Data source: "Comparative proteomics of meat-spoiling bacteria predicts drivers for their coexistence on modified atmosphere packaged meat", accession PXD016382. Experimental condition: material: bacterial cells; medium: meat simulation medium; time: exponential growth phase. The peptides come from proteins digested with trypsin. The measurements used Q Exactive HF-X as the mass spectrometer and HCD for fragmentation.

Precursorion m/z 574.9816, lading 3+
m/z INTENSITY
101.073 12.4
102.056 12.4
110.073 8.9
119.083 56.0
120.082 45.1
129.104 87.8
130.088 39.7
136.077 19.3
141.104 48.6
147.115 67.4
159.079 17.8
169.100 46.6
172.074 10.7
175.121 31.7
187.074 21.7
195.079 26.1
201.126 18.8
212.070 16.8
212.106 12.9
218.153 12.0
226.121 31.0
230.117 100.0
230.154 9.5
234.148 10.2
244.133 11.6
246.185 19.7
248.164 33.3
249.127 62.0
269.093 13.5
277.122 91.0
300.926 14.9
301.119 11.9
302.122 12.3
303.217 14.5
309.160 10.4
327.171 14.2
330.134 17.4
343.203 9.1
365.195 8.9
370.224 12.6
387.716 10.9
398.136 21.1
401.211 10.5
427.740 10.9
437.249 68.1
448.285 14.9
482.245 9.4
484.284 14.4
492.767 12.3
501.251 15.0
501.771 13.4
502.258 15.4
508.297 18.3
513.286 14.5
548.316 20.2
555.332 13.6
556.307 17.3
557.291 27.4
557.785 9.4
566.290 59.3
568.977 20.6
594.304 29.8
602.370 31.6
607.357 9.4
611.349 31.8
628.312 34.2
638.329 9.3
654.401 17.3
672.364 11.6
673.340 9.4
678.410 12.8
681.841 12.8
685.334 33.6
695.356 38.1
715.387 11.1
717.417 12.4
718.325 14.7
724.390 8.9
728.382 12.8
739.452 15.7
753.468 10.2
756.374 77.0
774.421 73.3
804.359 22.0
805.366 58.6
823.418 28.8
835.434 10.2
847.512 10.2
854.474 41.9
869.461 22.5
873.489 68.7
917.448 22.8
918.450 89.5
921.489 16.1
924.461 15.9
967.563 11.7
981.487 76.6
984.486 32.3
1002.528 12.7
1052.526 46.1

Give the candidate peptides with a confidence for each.
IRQDN[+0.9840]GALDKYSITK
Est. probability: 99%

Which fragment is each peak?
129.10 y1-H2O+; 756.37 b7+; 147.12 y1+; 854.47 y7+; 130.09 y1-NH3+; 628.31 b5+; 685.33 b6+; 248.16 y2+; 984.49 b9+; 611.35 y5+; 869.46 b8+; 568.98 prec-H2O+++; 548.32 y10++; 136.08 Y immonium; 739.45 y6+; 448.29 y4+; 513.29 b4+; 484.28 y8++; 681.84 b12++; 728.38 a7+; 370.22 y6++; 101.07 Q immonium; 967.56 y8+; 427.74 y7++; 230.15 y2-H2O+; 673.34 b12-NH3++; 638.33 b11++

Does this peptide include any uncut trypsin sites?
2 skipped, after R2 and K10.

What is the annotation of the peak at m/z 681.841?
It is b12++ at m/z 681.841: the first 12 residues (IRQDNGALDKYS), charge 2+.

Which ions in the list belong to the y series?
y1, y2, y4, y5, y6, y7, y8 and y10.